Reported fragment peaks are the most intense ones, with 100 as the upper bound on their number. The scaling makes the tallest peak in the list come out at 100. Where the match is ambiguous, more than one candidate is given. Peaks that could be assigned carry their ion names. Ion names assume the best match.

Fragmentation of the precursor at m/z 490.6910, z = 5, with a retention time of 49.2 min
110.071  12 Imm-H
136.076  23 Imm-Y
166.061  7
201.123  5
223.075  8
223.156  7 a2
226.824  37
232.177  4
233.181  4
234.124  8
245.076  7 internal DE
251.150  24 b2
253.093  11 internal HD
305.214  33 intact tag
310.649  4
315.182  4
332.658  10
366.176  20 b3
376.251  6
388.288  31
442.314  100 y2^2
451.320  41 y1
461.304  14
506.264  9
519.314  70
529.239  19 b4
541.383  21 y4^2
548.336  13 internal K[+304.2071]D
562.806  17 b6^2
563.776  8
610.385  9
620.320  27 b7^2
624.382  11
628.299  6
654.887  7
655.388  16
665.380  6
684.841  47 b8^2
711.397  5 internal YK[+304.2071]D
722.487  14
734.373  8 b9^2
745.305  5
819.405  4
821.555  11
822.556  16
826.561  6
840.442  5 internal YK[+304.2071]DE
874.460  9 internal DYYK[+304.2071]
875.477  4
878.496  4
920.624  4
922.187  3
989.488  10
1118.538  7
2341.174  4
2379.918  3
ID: LHDYYK[+304.2071]DEVVK[+304.2071]K[+304.2071], probability 0.99
Modifications: a TMTpro tag on K6, a TMTpro tag on K11 and a TMTpro tag on K12 | Molecular formula: C95[13C]21H184N20[15N]6O30 | Calculated monoisotopic mass: 2448.4198 Da | Error: -0.5 ppm | Intensity explained: 54% | Backbone bonds with an ion: 9 of 11

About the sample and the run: Proteins were cut into peptides with trypsin. Instrument for these spectra: Orbitrap Fusion Lumos.